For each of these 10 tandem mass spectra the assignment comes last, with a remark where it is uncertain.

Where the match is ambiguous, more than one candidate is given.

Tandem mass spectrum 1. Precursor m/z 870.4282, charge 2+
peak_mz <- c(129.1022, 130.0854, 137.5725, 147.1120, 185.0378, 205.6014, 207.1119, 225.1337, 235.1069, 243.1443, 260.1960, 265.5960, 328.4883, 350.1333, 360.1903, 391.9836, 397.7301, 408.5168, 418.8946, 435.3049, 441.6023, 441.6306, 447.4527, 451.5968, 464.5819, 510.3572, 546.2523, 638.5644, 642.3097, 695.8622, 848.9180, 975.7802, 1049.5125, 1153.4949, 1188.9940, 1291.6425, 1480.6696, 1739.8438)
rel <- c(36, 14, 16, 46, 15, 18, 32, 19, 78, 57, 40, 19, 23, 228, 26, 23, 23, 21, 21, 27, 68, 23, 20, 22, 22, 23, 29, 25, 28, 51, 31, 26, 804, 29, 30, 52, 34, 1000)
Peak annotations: 129.1022 is y1-H2O, 130.0854 is y1-NH3, 147.1120 is y1, 207.1119 is a2, 235.1069 is b2, 243.1443 is internal-NK, 260.1960 is y2, 350.1333 is b3, 546.2523 is internal-PGYEV, 695.8622 is y12^2, 1049.5125 is y9, 1291.6425 is y11, 1739.8438 is prec
Proposed peptides:
1) SFDVNKPGYEVDEIK | good
Backbone bonds with an ion: 6 of 14
Measured neutral mass: 1738.842 Da
Order not fixed by the main ion series: S1-F2, N5-K6, P7-E13

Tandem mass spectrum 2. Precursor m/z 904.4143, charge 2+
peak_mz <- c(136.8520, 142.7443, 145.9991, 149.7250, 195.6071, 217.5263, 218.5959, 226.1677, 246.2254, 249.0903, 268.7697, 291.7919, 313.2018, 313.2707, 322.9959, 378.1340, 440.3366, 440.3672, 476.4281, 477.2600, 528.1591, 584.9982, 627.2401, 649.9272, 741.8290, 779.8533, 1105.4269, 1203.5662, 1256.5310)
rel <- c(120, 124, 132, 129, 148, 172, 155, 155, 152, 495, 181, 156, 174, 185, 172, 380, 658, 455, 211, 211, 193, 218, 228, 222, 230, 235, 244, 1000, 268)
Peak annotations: 249.0903 is b2, 378.1340 is b3, 1203.5662 is y10
Proposed peptides:
1) TM[+15.9949]EINPENSIMDELR | tentative
Measured neutral mass: 1806.814 Da

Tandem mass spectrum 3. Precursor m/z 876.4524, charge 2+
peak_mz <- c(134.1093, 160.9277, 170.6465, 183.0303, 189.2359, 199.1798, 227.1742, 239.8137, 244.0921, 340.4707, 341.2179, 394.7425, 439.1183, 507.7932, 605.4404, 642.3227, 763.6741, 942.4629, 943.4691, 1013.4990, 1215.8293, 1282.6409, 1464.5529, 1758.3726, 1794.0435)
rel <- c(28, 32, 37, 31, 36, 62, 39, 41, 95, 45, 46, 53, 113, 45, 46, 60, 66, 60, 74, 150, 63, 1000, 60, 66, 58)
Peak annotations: 199.1798 is a2, 227.1742 is b2, 244.0921 is internal-NE, 341.2179 is b3, 942.4629 is y8, 1013.4990 is y9, 1282.6409 is y12
Proposed peptides:
1) IINEPTAASLAYGFER | good
Backbone bonds with an ion: 5 of 15
Measured neutral mass: 1750.890 Da
Order not fixed by the main ion series: P5-A7, S9-R16

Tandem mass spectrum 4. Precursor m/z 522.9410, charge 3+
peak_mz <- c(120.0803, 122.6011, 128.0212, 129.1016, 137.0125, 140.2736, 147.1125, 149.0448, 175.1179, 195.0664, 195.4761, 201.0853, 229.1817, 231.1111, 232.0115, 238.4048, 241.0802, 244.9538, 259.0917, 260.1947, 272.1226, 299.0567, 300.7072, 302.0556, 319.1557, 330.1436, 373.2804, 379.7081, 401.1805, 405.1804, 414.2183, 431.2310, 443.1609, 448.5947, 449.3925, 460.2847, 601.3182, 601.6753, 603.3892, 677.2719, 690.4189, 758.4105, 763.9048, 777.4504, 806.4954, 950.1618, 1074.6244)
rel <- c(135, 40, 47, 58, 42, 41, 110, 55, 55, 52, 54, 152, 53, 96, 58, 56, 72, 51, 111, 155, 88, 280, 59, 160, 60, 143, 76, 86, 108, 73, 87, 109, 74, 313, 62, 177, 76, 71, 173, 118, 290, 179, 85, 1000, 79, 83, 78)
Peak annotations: 120.0803 is Imm-F, 129.1016 is y1-H2O, 147.1125 is y1, 201.0853 is internal-AE, 241.0802 is internal-EE-H2O, 259.0917 is internal-EE, 260.1947 is y2, 272.1226 is internal-AAE, 330.1436 is b3-H2O, 373.2804 is y3, 401.1805 is b4-H2O, 405.1804 is internal-SSMV, 431.2310 is internal-SMVL, 601.3182 is y11-H2O^2, 603.3892 is y5, 677.2719 is b6, 690.4189 is y6, 777.4504 is y7
Proposed peptides:
1) EFAAEEISSMVLIK | firm
Backbone bonds with an ion: 7 of 13
Measured neutral mass: 1565.801 Da
Order not fixed by the main ion series: E1-E6, M10-V11

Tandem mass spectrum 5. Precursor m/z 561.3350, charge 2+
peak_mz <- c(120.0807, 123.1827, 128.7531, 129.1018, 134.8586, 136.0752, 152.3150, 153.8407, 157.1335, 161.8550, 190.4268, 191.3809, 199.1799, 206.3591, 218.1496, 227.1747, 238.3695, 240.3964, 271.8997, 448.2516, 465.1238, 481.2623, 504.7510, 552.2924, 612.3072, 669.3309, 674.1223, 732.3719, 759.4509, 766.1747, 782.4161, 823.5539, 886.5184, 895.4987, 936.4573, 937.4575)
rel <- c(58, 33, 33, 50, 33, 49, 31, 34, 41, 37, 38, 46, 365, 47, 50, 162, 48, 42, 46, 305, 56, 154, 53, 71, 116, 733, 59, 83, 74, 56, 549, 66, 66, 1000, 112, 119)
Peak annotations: 129.1018 is y1-H2O, 199.1799 is a2, 227.1747 is b2, 448.2516 is y9^2, 612.3072 is y6, 669.3309 is y7, 782.4161 is y8, 895.4987 is y9
Proposed peptides:
1) IILLGHSSGPK | good
Backbone bonds with an ion: 4 of 10
Measured neutral mass: 1120.655 Da
Order not fixed by the main ion series: H6-K11

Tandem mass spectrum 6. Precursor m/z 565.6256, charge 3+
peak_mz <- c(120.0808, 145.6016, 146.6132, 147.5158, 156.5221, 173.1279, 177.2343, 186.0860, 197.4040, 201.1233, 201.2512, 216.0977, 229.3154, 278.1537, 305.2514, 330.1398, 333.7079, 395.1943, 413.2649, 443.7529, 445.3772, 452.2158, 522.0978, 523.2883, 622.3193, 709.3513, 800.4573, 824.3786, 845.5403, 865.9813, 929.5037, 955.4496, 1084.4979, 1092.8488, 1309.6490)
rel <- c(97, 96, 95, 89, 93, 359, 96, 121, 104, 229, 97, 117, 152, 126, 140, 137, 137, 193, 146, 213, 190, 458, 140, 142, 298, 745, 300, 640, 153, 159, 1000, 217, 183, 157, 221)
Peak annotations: 216.0977 is b2, 330.1398 is b3, 395.1943 is y3, 452.2158 is y4, 622.3193 is y6, 709.3513 is y7, 824.3786 is y8
Proposed peptides:
1) TNNTLTIIDSGIGM[+15.9949]TK | good
Backbone bonds with an ion: 7 of 15
Measured neutral mass: 1693.855 Da
Order not fixed by the main ion series: T1-N2, T4-I8, G11-I12, M14-K16

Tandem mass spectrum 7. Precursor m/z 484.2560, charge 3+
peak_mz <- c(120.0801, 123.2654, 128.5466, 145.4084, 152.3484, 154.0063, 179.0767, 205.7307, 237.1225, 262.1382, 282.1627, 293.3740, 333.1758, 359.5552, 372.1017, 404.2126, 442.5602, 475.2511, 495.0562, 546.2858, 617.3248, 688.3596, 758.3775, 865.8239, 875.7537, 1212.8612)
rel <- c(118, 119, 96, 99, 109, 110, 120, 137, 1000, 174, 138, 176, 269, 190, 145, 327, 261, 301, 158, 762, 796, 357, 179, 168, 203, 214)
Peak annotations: 237.1225 is a2, 262.1382 is y2, 333.1758 is y3, 404.2126 is y4, 475.2511 is y5, 546.2858 is y6, 617.3248 is y7, 688.3596 is y8
Proposed peptides:
1) TYASVVAAAAAAAADK | good
Backbone bonds with an ion: 7 of 15
Measured neutral mass: 1449.746 Da
Order not fixed by the main ion series: T1-A8, D15-K16

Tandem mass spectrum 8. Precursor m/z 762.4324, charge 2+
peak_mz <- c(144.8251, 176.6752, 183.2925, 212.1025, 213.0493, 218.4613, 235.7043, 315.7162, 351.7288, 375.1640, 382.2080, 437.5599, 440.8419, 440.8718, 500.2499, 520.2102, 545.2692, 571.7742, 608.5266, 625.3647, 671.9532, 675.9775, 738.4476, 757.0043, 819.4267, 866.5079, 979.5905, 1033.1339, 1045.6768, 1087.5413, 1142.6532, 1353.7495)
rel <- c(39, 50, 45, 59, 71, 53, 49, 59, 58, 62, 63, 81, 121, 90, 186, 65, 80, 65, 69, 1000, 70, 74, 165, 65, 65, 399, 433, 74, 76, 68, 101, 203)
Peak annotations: 212.1025 is internal-PN, 375.1640 is internal-PNY, 382.2080 is b4, 545.2692 is b5, 625.3647 is y6, 738.4476 is y7, 866.5079 is y8, 979.5905 is y9, 1142.6532 is y10, 1353.7495 is y12
Proposed peptides:
1) LGPNYLQLPVNAPK | good
Backbone bonds with an ion: 6 of 13
Measured neutral mass: 1522.850 Da
Order not fixed by the main ion series: L1-G2, P3-N4, P9-K14

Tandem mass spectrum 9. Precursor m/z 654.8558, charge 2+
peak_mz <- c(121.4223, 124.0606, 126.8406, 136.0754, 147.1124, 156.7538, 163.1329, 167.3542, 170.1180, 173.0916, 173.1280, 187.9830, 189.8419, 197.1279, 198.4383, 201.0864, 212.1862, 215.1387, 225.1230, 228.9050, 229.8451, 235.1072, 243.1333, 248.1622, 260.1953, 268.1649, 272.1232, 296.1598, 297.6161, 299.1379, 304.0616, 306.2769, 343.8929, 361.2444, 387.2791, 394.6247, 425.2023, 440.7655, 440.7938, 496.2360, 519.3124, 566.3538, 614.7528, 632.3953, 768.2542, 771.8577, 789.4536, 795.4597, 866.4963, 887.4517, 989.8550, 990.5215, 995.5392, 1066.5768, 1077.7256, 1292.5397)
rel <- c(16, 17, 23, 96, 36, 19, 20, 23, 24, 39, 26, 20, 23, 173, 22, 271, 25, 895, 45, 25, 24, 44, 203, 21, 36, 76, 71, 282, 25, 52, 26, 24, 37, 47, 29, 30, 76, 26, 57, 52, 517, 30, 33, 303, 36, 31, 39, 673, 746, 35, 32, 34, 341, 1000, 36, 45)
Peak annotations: 136.0754 is Imm-Y, 147.1124 is y1, 173.0916 is internal-AE-CO, 201.0864 is internal-AE, 215.1387 is a2, 225.1230 is b2-H2O, 235.1072 is internal-AY, 243.1333 is b2, 260.1953 is y2, 272.1232 is internal-AEA, 296.1598 is b3-H2O, 361.2444 is y3, 425.2023 is b4-H2O, 496.2360 is b5-H2O, 519.3124 is y5, 632.3953 is y6, 795.4597 is y7, 866.4963 is y8, 995.5392 is y9, 1066.5768 is y10
Proposed peptides:
1) EIAEAYLGTTIK | firm
Backbone bonds with an ion: 9 of 11
Measured neutral mass: 1307.697 Da
Order not fixed by the main ion series: E1-I2, G8-T9

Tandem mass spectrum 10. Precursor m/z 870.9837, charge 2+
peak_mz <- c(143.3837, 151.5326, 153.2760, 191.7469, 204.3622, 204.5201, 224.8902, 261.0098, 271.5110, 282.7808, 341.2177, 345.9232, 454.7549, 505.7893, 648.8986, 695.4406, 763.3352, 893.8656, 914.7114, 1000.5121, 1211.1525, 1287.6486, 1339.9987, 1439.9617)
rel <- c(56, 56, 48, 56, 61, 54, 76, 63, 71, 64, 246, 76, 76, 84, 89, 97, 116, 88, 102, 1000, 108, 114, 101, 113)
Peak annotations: 341.2177 is b3, 1000.5121 is y9, 1287.6486 is y12
Proposed peptides:
1) NLLLSSIPASINQQSR | tentative
Measured neutral mass: 1739.953 Da

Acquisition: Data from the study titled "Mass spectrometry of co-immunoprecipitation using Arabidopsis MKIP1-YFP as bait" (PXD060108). The sample was prepared from Arabidopsis thaliana. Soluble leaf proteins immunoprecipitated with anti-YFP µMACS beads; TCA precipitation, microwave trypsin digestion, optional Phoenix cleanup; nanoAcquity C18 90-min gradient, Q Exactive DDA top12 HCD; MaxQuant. The peptides come from proteins digested with trypsin. The peptides were measured on Q Exactive. Where isotope peaks gave a fragment's charge, it was converted to its singly charged m/z.